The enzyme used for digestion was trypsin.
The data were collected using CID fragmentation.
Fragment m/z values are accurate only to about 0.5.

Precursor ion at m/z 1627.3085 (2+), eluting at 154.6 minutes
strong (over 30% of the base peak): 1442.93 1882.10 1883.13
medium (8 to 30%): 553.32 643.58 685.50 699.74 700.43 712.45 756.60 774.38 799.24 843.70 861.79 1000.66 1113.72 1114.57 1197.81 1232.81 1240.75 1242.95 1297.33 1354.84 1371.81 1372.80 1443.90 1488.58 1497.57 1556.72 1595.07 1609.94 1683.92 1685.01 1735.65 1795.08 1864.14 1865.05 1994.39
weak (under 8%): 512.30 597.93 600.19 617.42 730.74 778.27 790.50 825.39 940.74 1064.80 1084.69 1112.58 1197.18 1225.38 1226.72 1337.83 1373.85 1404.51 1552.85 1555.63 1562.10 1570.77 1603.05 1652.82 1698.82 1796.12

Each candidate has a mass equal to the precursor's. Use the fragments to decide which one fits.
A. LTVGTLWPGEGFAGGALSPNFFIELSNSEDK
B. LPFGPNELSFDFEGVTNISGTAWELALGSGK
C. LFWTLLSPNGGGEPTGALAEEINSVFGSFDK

LFWTLLSPNGGGEPTGALAEEINSVFGSFDK, candidate C. The b and y ions that match come to 3 for A, 5 for B and 21 for C.

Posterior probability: 0.99
Peak assignments:
553.32  y5+
643.58  b5-H2O+
700.43  y6+
756.60  b6-H2O+
843.70  b7-H2O+
861.79  b7+
940.74  b8-H2O+
1000.66  y9+
1112.58  b10-NH3+
1113.72  y10+
1197.18  y24++
1226.72  b12-NH3+
1240.75  y25++
1297.33  y26++
1354.84  b13-H2O+
1371.81  y12+
1372.80  b13+
1373.85  b13+ isotope
1404.51  y28++
1442.93  y13+
1443.90  y13+ isotope
1488.58  y29-H2O++
1497.57  y29++
1552.85  b15-H2O+
1562.10  y30-H2O++
1609.94  b16-H2O+ or y15-NH3+
1683.92  y16+
1795.08  b18-NH3+
1796.12  b18-NH3+ isotope
1864.14  y18-H2O+
1882.10  y18+